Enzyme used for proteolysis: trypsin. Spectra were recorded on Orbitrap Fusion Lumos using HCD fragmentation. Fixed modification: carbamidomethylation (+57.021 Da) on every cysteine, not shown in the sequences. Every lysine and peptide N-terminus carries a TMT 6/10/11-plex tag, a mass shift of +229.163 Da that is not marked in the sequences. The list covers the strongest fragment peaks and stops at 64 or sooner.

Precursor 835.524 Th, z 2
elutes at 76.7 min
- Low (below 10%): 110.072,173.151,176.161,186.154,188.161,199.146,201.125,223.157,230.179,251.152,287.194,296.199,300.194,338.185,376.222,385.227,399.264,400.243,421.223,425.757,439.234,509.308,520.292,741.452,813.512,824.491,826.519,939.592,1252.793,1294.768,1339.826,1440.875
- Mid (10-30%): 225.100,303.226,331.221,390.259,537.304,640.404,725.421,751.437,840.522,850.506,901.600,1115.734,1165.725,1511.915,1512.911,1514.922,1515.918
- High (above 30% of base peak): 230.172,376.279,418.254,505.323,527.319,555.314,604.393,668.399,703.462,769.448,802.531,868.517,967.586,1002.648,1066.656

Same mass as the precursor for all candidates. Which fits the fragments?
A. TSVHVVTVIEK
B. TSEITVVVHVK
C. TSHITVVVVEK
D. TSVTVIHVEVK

C, which is TSHITVVVVEK. The matched b and y ions number 8 for A, 6 for B, 21 for C and 11 for D.

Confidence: 99%
Peaks accounted for: 555.31: b3, 230.17: intact tag, 1002.65: y7, 967.59: b7, 668.40: b4, 769.45: b5, 527.32: a3, 868.52: b6, 604.39: y3, 376.28: y1, 802.53: y5, 703.46: y4, 418.25: b2, 505.32: y2, 1066.66: b8, 331.22: b1, 901.60: y6, 751.44: b5-H2O, 640.40: a4, 1115.73: y8, 850.51: b6-H2O, 840.52: a6, 537.30: b3-H2O, 1165.73: b9, 225.10: internal-SH, 390.26: a2, 303.23: a1, 300.19: internal-TVV, 376.22: b5-H2O 2+, 400.24: b2-H2O, 338.19: internal-SHI, 385.23: b5 2+, 826.52: prec-H2O 2+, 1252.79: y9, 425.76: b6-H2O 2+, 251.15: internal-HI, 939.59: a7, 1294.77: b10, 201.13: internal-TV, 1339.83: y10, 399.26: internal-TVVV, 110.07: immonium H, 223.16: internal-HI-CO, 741.45: a5, 439.23: internal-SHIT, 199.15: internal-VV